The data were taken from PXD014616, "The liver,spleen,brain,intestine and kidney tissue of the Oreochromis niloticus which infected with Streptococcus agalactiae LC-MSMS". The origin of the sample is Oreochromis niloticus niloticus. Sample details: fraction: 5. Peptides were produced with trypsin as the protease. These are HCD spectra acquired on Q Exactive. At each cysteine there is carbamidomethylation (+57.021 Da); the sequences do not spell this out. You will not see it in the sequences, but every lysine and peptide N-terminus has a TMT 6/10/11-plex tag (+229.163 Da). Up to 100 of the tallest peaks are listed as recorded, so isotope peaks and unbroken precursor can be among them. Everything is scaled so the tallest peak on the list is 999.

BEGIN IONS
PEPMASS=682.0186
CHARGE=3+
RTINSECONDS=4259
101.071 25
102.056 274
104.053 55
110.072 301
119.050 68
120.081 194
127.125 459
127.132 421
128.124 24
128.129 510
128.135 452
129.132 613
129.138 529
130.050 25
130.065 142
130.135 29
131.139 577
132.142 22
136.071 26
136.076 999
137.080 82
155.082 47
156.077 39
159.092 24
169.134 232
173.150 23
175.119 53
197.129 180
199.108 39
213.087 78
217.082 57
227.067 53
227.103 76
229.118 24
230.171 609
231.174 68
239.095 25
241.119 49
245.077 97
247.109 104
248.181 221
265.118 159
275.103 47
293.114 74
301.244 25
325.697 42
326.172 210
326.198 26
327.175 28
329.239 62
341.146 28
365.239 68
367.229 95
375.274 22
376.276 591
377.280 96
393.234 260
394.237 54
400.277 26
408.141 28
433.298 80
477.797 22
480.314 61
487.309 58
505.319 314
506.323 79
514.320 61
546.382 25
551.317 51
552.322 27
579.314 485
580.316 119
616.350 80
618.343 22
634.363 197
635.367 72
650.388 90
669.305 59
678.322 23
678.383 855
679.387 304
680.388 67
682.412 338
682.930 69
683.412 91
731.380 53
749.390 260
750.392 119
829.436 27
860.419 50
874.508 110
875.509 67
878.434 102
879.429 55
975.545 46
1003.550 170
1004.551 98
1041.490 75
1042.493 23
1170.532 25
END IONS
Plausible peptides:
#1 YWVPVEYEDEEK [almost certain]
Monoisotopic mass: 2043.0243 Da
Error: +4.7 ppm
Cleavages seen: 10 of 11
Source protein: Protein flightless-1 homolog (FLII, I3KEY9)
Measured neutral mass: 2043.034 Da
Residues the ladder does not order: P4-V5
What each peak is: {"376.276": "y1", "505.319": "y2", "634.363": "y3", "749.390": "y4", "878.434": "y5", "1041.490": "y6", "1170.532": "y7", "393.234": "b1", "579.314": "b2", "678.383": "b3", "874.508": "b5", "1003.550": "b6", "487.309": "y2-H2O", "616.350": "y3-H2O", "731.380": "y4-H2O", "860.419": "y5-H2O", "365.239": "a1", "551.317": "a2", "650.388": "a3", "169.134": "int(VP-CO)", "197.129": "int(VP)", "217.082": "int(ED-CO)", "227.067": "int(ED-H2O)", "229.118": "int(VE)", "245.077": "int(ED)", "265.118": "int(EY-CO)", "275.103": "int(EY-H2O)", "293.114": "int(EY)", "326.172": "int(PVE)", "408.141": "int(YED)", "102.056": "Imm-E", "136.076": "Imm-Y", "159.092": "Imm-W", "230.171": "tag ion", "127.125": "reporter", "127.132": "reporter", "128.124": "reporter", "128.129": "reporter", "128.135": "reporter", "129.132": "reporter", "129.138": "reporter", "130.135": "reporter", "131.139": "reporter", "132.142": "reporter 13C", "137.080": "Imm-Y 13C", "231.174": "tag ion 13C", "327.175": "int(PVE) 13C", "377.280": "y1 13C", "394.237": "b1 13C", "506.323": "y2 13C", "552.322": "a2 13C", "580.316": "b2 13C", "635.367": "y3 13C", "679.387": "b3 13C", "680.388": "b3 13C2", "750.392": "y4 13C", "875.509": "b5 13C", "1004.551": "b6 13C", "1042.493": "y6 13C"}